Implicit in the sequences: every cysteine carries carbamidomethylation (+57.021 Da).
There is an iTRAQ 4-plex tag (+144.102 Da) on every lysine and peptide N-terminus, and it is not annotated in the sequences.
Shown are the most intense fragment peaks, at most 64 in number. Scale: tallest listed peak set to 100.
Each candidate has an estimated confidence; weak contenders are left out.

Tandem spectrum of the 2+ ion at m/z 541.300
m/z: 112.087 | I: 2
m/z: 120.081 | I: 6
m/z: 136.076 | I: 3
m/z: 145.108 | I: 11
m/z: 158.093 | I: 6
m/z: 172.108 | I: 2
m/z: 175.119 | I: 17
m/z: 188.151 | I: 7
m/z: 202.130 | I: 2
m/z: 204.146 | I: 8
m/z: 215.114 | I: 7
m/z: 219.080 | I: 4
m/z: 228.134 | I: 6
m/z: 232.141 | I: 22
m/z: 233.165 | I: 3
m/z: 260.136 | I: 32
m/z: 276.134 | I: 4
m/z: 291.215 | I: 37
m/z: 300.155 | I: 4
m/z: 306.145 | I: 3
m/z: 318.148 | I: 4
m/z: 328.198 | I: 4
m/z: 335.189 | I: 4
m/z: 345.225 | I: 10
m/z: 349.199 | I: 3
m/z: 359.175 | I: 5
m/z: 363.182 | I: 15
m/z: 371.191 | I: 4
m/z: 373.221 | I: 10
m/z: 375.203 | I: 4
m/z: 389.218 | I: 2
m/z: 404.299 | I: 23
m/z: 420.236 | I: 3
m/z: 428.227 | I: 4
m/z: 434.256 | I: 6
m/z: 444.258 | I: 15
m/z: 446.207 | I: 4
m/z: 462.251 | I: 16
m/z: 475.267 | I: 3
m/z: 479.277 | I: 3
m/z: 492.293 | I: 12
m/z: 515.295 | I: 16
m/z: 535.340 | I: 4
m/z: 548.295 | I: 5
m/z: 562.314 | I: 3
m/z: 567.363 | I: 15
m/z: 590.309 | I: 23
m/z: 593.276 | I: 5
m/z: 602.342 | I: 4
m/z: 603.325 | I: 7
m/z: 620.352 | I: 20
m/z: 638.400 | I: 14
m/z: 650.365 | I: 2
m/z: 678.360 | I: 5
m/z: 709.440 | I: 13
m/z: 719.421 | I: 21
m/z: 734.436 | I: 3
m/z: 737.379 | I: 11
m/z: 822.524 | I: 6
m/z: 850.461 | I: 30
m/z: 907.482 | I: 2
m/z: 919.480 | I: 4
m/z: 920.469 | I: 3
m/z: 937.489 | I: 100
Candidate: SMVQFIGR
P(correct): 99%
Mods: only the fixed ones
Chemical formula: C45[13C]3H80N13[15N]O12S
Monoisotopic mass: 1080.5872 Da
Bond coverage: 7 of 7
Protein: Mitochondrial carrier homolog 2 (Mtch2, Q791V5)
Protein positions: 148-155
Marked peaks:
ion	m/z
y1	175.119
y3	345.225
y4	492.293
y5	620.352
y6	719.421
b1	232.141
b2	363.182
b3	462.251
b4	590.309
b5	737.379
b6	850.461
b7	907.482
y1-NH3	158.093
y2-NH3	215.114
y3-NH3	328.198
y4-NH3	475.267
y5-NH3	603.325
a1	204.146
a2	335.189
a3	434.256
a4	562.314
MVQ internal	359.175
VQF internal	375.203
QFI internal	389.218
imm. R-NH3	112.087
imm. F	120.081
intact tag	145.108

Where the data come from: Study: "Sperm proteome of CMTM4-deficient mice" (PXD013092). In terms of species, the sample is from Mus musculus. The digest was prepared with trypsin. Data acquired on Q Exactive.